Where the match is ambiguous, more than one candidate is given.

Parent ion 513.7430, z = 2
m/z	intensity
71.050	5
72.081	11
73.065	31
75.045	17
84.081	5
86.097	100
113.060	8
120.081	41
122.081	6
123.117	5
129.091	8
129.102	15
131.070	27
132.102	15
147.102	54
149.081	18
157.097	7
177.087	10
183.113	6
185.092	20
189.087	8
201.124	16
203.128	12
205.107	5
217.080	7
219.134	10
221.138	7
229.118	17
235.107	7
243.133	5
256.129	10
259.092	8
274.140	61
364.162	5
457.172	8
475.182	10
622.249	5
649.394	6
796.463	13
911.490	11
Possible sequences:
1) EEFSFIPSA (probable)
Mods: none | Chemical formula: C48H67N9O16 | Monoisotopic mass: 1025.4706 Da | Mass error: +0.8 ppm | Matched intensity: 38% | Protein: Cyclin-dependent kinase 12 (CDK12, Q9NYV4) | Position in protein: 984-992 | Organism: Homo sapiens | Observed mass: 1025.471 Da | Residues the ladder does not order: F3-I6, S8-A9
Fragment assignments: [(86.097, "Imm-L/I"), (120.081, "Imm-F"), (177.087, "y2"), (256.129, "y3-H2O"), (259.092, "b2"), (274.140, "y3"), (475.182, "b4-H2O"), (622.249, "b5-H2O")]

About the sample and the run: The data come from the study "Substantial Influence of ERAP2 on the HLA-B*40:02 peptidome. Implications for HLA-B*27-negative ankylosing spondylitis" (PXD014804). The sample was prepared from Homo sapiens. Sample conditions: strain: HMy2.C1R transfected with HLA-B*40:02; material: B lymphoblastoid cells; extract: HLA class I-bound peptides (W6/32 immunoaffinity, acid elution). The samples were not digested with a protease. MS2 spectra: HCD, acquired on Q Exactive.